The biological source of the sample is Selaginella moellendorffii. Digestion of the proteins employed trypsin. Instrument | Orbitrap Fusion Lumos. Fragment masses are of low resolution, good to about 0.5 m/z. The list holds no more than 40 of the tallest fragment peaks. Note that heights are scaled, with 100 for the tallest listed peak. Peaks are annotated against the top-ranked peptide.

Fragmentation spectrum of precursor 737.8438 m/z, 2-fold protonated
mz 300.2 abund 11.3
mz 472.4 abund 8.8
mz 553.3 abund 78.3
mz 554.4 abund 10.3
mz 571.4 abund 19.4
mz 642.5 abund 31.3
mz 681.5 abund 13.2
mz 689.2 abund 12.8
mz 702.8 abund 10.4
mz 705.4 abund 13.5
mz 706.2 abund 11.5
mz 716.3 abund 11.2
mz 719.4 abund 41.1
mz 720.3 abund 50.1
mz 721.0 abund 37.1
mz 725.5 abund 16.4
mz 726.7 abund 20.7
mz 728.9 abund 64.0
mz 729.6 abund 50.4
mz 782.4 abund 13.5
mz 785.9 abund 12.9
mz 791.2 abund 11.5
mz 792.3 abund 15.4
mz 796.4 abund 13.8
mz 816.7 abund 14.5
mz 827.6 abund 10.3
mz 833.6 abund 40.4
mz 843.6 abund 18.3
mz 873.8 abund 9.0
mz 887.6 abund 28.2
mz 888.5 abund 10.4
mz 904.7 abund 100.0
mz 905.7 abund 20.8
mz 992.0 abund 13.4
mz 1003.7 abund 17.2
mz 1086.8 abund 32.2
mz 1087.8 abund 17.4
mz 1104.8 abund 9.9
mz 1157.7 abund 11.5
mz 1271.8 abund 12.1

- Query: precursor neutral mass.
  Mass (neutral) 1473.673 Da, computed as (m/z − 1.00728) × 2.

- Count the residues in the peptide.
  Residues: 15.

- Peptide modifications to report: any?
  Yes, it is modified: acetylation on the N-terminus.

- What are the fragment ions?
  719.4 → y7
833.6 → y8 +N
904.7 → y9 +A
1003.7 → y10 +V
1104.8 → y11 +T
681.5 → y14 2+ +EGA
300.2 → b3 +(ac)-AEG
472.4 → b5 +AT
571.4 → b6 +V
642.5 → b7 +A
843.6 → b9 +NS
1086.8 → b11 +NE
1157.7 → b12 +A
1271.8 → b13 +N
887.6 → y9-NH3
728.9 → parent-H2O 2+
888.5 → y9-NH3 isotope
905.7 → y9 isotope
1087.8 → b11 isotope

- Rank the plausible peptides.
  #1 (ac)-AEGATVANSNEANGK, 99%

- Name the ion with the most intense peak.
  The annotation at m/z 904.7 is y9, which stands for the last 9 residues (ANSNEANGK), charge 1+.

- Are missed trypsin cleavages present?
  Zero missed sites.

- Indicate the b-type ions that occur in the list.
  b3, b5, b6, b7, b9, b11, b12 and b13.